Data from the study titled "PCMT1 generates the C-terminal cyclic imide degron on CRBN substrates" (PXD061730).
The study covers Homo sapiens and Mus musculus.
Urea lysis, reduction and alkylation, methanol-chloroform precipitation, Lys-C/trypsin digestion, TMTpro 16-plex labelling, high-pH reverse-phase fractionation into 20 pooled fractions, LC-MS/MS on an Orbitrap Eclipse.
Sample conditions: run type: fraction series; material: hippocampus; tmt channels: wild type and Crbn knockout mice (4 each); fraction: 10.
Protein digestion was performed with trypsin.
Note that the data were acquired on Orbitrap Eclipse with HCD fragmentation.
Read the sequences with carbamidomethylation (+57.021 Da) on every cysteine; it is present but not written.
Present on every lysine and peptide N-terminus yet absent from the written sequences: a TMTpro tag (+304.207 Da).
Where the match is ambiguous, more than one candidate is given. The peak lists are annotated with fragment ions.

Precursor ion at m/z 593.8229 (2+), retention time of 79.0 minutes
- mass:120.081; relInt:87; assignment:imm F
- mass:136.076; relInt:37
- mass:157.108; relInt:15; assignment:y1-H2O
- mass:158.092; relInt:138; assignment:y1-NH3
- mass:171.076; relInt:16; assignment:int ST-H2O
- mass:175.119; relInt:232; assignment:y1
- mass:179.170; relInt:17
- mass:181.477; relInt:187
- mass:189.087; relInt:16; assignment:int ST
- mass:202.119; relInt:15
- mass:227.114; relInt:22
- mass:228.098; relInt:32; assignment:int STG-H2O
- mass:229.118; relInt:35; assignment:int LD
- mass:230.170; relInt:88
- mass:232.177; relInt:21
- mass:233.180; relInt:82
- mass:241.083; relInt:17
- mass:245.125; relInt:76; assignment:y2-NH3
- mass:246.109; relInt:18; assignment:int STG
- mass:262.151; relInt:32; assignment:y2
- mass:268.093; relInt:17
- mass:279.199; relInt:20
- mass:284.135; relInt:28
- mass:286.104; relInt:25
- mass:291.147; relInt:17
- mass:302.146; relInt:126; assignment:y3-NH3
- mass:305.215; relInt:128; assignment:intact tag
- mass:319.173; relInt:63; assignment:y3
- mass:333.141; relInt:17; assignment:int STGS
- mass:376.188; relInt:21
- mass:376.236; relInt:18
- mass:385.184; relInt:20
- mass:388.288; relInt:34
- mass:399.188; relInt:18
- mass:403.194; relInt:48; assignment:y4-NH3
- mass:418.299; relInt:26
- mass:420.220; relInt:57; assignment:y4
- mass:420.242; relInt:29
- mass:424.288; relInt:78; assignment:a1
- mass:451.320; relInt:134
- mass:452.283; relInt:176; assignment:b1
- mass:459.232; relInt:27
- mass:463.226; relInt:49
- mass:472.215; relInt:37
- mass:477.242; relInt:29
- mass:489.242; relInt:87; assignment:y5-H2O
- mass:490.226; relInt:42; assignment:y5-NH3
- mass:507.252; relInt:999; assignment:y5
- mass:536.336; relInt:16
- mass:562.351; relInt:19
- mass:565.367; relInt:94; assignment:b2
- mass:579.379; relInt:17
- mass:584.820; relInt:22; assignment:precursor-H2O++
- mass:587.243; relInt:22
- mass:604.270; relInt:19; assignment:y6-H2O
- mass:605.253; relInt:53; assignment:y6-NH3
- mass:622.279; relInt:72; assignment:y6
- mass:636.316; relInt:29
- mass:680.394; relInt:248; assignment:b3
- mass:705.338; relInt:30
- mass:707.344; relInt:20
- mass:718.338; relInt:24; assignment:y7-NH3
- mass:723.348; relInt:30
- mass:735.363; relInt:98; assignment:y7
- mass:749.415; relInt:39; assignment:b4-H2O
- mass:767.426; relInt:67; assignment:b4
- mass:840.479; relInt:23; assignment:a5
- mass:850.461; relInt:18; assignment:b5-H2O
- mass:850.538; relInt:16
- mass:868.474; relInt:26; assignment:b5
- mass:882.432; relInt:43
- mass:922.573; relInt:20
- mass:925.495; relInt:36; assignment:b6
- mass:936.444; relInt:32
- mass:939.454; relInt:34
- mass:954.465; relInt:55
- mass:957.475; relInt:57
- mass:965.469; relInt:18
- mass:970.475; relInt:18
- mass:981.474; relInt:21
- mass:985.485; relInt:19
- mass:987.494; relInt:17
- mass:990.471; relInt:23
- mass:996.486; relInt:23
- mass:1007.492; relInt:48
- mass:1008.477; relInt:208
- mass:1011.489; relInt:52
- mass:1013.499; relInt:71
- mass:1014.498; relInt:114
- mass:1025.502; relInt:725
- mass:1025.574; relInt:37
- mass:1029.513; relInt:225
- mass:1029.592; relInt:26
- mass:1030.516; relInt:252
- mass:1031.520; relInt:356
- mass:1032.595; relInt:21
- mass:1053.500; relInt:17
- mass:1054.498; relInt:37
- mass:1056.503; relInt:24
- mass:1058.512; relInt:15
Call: FLDSTGSR 99%
Modified residues: only the fixed ones | Molecular formula: C45[13C]7H84N12[15N]2O17 | Calculated monoisotopic mass: 1185.6314 Da | Intensity explained: 47% | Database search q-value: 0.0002 | Precursor neutral mass: 1185.631 Da